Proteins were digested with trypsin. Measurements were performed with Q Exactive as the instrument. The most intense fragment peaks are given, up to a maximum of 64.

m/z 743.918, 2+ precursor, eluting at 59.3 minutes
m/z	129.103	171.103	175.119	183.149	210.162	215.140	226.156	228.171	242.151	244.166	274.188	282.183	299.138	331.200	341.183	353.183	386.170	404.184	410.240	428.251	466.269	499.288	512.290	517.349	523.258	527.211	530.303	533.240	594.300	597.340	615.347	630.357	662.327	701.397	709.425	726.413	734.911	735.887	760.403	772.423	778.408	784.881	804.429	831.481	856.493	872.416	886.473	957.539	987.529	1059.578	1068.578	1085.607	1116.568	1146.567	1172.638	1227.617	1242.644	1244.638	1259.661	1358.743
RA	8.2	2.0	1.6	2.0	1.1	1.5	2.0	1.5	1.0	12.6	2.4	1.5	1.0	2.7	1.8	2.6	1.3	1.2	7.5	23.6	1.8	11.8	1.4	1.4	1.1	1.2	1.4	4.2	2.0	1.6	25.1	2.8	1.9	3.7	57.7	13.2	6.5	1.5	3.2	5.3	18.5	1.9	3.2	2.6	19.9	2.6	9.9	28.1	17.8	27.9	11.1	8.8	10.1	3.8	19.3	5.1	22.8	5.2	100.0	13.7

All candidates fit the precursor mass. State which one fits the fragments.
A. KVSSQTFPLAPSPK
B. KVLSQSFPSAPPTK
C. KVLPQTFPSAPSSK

Answer: A

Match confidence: 0.99
Fragment assignments: y2 = 244.166; y3 = 331.200; y4 = 428.251; y5 = 499.288; y7 = 709.425; y8 = 856.493; y9 = 957.539; y10 = 1085.607; y11 = 1172.638; y12 = 1259.661; y13 = 1358.743; b2 = 228.171; b5 = 530.303; b7 = 778.408; b10 = 1059.578; y1-H2O = 129.103; y2-H2O = 226.156; y4-H2O = 410.240; y10-NH3 = 1068.578; y12-NH3 = 1242.644; b2-H2O = 210.162; b5-H2O = 512.290; b7-H2O = 760.403; precursor-H2O++ = 734.911; int(PLA) = 282.183; int(APSP) = 353.183; int(PLAPS) = 466.269